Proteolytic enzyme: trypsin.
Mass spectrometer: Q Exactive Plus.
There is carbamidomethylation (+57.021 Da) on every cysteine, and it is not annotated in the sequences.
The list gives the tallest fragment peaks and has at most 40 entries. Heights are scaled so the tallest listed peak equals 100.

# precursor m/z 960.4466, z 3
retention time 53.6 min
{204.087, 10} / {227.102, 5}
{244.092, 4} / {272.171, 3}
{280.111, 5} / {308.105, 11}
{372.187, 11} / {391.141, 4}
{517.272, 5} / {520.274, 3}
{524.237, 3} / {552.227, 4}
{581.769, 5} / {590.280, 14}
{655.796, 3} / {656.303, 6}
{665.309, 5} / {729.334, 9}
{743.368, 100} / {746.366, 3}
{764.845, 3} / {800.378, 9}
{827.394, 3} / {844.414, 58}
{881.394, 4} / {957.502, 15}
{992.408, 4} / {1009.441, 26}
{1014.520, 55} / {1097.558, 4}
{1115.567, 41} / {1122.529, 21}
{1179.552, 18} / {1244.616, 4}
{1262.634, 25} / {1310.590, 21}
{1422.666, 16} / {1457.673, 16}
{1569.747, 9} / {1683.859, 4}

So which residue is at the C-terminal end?
Arginine, symbol R.

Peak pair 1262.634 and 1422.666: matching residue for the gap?
Difference 160.032, in line with cysteine (C) with carbamidomethylation (residue mass 160.031).

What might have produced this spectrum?
  NWNHITDQIGMFCFTGLTPEQVDR, very strong

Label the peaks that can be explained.
| m/z | ion |
|---|---|
| 227.102 | internal-PE |
| 244.092 | internal-DQ |
| 280.111 | internal-FC-CO |
| 308.105 | internal-FC |
| 372.187 | y6++ |
| 517.272 | y4+ |
| 524.237 | a4+ |
| 552.227 | b4+ |
| 581.769 | b10-NH3++ |
| 590.280 | b10++ |
| 655.796 | b11++ |
| 656.303 | b11++ isotope |
| 665.309 | b5+ |
| 729.334 | b12++ |
| 743.368 | y6+ |
| 827.394 | y7-NH3+ |
| 844.414 | y7+ |
| 881.394 | b7+ |
| 957.502 | y8+ |
| 1009.441 | b8+ |
| 1014.520 | y9+ |
| 1097.558 | y10-H2O+ |
| 1115.567 | y10+ |
| 1122.529 | b9+ |
| 1179.552 | b10+ |
| 1244.616 | y11-H2O+ |
| 1262.634 | y11+ |
| 1310.590 | b11+ |
| 1422.666 | y12+ |
| 1457.673 | b12+ |
| 1569.747 | y13+ |